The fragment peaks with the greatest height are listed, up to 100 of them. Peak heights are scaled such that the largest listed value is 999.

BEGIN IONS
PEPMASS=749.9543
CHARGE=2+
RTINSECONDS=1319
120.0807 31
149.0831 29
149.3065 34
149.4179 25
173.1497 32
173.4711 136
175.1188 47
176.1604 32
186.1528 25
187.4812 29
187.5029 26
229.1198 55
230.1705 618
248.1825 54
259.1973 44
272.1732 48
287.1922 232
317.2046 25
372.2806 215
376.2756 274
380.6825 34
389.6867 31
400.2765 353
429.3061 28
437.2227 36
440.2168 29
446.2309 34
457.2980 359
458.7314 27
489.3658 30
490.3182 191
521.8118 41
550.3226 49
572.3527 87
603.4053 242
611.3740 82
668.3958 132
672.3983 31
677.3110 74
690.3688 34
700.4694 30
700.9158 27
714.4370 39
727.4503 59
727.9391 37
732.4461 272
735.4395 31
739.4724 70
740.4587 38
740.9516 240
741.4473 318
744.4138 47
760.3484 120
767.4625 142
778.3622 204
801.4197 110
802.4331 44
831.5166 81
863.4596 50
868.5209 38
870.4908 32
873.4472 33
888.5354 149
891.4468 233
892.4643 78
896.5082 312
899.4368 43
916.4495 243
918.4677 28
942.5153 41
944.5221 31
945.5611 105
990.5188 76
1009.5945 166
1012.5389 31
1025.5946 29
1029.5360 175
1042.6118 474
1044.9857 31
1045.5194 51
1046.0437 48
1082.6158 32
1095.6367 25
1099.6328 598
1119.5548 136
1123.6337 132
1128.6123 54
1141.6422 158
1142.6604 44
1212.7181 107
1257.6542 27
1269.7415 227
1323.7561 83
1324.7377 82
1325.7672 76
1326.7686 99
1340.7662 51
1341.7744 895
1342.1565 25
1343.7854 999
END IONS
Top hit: [TMT6plex]-GLGPGGVELNK[TMT6plex] (firm, 99%)
PTMs: a TMT 6/10/11-plex tag on the N-terminus and a TMT 6/10/11-plex tag on K11
Explained intensity: 51%
Backbone bonds with an ion: 10 of 10
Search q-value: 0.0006
Species: Chlamydomonas reinhardtii
Order not fixed by the main ion series: none
Fragment annotation:
m/z 229.1198: int VE
m/z 230.1705: intact tag
m/z 259.1973: a1
m/z 287.1922: b1
m/z 372.2806: a2
m/z 376.2756: y1
m/z 400.2765: b2
m/z 429.3061: a3
m/z 440.2168: int PGGVE
m/z 457.2980: b3
m/z 490.3182: y2
m/z 521.8118: y8^2+
m/z 550.3226: y9^2+
m/z 603.4053: y3
m/z 611.3740: b5
m/z 668.3958: b6
m/z 714.4370: y4-18
m/z 732.4461: y4
m/z 739.4724: a7
m/z 740.9516: prec-18^2+
m/z 741.4473: prec-17^2+
m/z 767.4625: b7
m/z 831.5166: y5
m/z 888.5354: y6
m/z 896.5082: b8
m/z 945.5611: y7
m/z 1009.5945: b9
m/z 1025.5946: y8-17
m/z 1042.6118: y8
m/z 1082.6158: y9-17
m/z 1095.6367: a10
m/z 1099.6328: y9
m/z 1123.6337: b10
m/z 1212.7181: y10

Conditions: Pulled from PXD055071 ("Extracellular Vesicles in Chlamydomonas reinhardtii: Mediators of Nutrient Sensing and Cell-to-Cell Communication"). The biological source of the sample is Chlamydomonas reinhardtii. The proteins had been digested by trypsin. Acquired on Orbitrap Fusion with HCD.